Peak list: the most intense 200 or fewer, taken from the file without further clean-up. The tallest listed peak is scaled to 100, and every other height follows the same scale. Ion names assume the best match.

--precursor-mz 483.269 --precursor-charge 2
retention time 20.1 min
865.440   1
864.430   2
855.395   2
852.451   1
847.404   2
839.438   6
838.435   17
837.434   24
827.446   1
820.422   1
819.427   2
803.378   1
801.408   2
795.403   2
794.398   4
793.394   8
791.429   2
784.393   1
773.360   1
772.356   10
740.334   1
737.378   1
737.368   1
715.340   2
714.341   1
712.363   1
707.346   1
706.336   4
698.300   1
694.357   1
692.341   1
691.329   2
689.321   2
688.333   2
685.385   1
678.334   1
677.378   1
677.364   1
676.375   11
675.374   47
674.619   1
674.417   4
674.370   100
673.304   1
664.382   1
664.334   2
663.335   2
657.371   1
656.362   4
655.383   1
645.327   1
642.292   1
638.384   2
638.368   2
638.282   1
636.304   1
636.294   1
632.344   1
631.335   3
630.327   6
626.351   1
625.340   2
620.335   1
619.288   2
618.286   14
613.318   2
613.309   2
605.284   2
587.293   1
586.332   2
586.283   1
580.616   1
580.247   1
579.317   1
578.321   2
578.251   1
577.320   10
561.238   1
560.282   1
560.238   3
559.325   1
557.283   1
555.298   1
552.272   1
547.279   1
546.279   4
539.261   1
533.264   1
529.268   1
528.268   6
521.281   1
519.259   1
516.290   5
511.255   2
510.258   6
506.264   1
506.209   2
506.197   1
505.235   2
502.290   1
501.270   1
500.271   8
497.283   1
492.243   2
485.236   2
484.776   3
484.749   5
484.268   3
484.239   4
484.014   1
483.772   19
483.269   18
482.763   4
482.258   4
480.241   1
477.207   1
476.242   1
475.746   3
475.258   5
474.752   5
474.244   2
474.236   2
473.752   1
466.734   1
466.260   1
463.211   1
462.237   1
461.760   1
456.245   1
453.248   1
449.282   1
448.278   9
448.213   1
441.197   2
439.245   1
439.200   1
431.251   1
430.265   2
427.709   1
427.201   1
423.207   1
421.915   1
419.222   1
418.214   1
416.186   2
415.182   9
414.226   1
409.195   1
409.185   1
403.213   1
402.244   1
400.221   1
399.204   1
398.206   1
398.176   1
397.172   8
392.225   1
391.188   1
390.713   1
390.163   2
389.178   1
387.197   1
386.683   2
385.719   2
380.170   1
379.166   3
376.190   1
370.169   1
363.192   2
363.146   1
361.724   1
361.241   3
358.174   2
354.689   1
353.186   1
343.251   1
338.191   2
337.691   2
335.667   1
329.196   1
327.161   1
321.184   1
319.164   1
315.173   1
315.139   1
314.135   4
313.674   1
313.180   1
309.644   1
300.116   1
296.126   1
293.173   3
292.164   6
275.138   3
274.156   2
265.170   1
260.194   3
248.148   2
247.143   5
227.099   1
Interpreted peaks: 260.19 is y2 +LK; 361.24 is y3 +T; 448.28 is y4 +S; 577.32 is y5 +E; 674.37 is y6 +P; 337.69 is y6^2; 837.43 is y7 +Y; 292.16 is b2 +KY; 605.28 is b5 +PES; 706.34 is b6 +T; 819.43 is b7 +L; 430.27 is y4-H2O; 431.25 is y4-NH3; 560.28 is y5-NH3; 656.36 is y6-H2O; 274.16 is b2-H2O; 275.14 is b2-NH3; 688.33 is b6-H2O; 689.32 is b6-NH3; 801.41 is b7-H2O; 791.43 is a7; 474.75 is precursor-NH3^2; 483.27 is precursor^2; 314.14 is internal PES; 390.16 is internal YPE; 415.18 is internal PEST; 528.27 is internal PESTL; 315.14 is internal PES iso1; 338.19 is y6^2 iso1; 416.19 is internal PEST iso1; 449.28 is y4 iso1; 475.26 is precursor-NH3^2 iso1; 483.77 is precursor^2 iso1; 529.27 is internal PESTL iso1; 578.32 is y5 iso1; 657.37 is y6-H2O iso1; 675.37 is y6 iso1; 676.38 is y6 iso2; 677.38 is y6 iso3; 838.44 is y7 iso1; 839.44 is y7 iso2
Best candidate: KYPESTLK
How sure: 99%
PTMs: none
Molecular formula: C44H72N10O14
Theoretical neutral mass: 964.5229 Da
Matched intensity: 55%
Cleavages seen: 7 of 7
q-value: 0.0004
Neutral mass: 964.523 Da
Order not fixed by the main ion series: none

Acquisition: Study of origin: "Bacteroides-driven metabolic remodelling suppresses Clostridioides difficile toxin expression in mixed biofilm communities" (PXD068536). Sample: Phocaeicola dorei CL02T00C15. Conditions of this sample: strain: CL02T00C15; medium: SAB+ broth. Proteolysis was carried out with trypsin. What were the spectra measured on? timsTOF Pro.